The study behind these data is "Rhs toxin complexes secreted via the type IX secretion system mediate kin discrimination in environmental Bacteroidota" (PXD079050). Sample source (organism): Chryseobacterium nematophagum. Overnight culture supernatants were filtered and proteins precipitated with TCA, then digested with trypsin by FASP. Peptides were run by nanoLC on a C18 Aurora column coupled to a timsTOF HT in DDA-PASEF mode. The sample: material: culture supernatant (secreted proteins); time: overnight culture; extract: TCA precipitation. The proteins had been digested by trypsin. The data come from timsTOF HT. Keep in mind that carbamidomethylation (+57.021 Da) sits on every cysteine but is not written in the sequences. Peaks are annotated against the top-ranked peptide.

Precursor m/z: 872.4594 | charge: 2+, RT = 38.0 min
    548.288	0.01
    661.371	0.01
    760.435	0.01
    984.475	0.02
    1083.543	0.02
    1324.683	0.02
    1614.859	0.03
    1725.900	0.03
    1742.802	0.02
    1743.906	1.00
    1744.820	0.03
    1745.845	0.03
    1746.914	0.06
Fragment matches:
* 548.29 = y4
* 661.37 = y5
* 760.44 = y6
* 1614.86 = y13
* 984.48 = b8
* 1083.54 = b9
* 1324.68 = b11
* 1743.91 = p
ID: ELRNENIDVIQWSK
Certainty: 90%
Other possibilities: none found
Modified residues: none; Chemical formula: C76H122N22O25; Precursor mass error: +5.2 ppm; Backbone bonds with an ion: 5 of 13; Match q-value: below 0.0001; From protein: Transcription termination/antitermination protein NusA (nusA, A0A3M7LHM1); Position in protein: 268-281; Taxon: Chryseobacterium nematophagum; Order taken from the database: L2-D8, W12-K14